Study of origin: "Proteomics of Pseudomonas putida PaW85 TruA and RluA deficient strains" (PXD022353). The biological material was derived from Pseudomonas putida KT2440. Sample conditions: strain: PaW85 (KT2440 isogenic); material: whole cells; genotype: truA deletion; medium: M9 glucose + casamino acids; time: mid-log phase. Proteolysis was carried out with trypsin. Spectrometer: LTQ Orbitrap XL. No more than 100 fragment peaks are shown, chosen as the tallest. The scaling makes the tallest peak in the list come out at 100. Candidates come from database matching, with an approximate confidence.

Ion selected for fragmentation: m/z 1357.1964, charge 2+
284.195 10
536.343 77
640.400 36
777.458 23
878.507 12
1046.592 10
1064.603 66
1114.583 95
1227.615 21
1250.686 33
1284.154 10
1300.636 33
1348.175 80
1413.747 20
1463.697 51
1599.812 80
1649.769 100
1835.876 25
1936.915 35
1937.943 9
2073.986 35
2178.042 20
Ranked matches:
#1 LGIVKEHTSVWYADGATYADYLLK [90%]
Modifications: none; Molecular formula: C127H189N29O37; Bond coverage: 9 of 23; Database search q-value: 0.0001; Taxon: Pseudomonas putida; Neutral mass: 2712.378 Da; Residues whose order the peaks leave open: L1-I3, V4-E6, S9-V10, A13-D14, G15-D20, Y21-K24
Annotation:
b3	284.195
y4	536.343
b6	640.400
b7	777.458
b8	878.507
b10-H2O	1046.592
b10	1064.603
y10	1114.583
b11	1250.686
y12	1300.636
prec-H2O^2+	1348.175
b12	1413.747
y13	1463.697
b14	1599.812
y14	1649.769
y16	1835.876
y17	1936.915
y18	2073.986
b20	2178.042